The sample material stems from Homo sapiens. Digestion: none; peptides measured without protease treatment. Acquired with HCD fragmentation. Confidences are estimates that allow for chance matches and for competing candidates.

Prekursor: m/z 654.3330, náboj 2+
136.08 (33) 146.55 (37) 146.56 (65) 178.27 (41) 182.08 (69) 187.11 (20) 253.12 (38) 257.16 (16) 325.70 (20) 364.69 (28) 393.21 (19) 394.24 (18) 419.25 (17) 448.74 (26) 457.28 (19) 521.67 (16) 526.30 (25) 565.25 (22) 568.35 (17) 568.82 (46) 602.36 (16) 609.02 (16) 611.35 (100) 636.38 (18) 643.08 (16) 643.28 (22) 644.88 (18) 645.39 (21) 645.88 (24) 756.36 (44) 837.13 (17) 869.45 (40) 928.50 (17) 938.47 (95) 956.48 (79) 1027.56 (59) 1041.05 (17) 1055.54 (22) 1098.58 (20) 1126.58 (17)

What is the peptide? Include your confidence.
NEERNLLSVAY 0.99

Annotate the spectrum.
[(182.08, "y1+"), (253.12, "y2+"), (643.28, "b5+"), (756.36, "b6+"), (869.45, "b7+"), (956.48, "b8+"), (1055.54, "b9+"), (1126.58, "b10+"), (938.47, "b8-H2O+"), (1027.56, "a9+"), (1098.58, "a10+"), (136.08, "imm Y")]

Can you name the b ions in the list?
b5, b6, b7, b8, b9 and b10.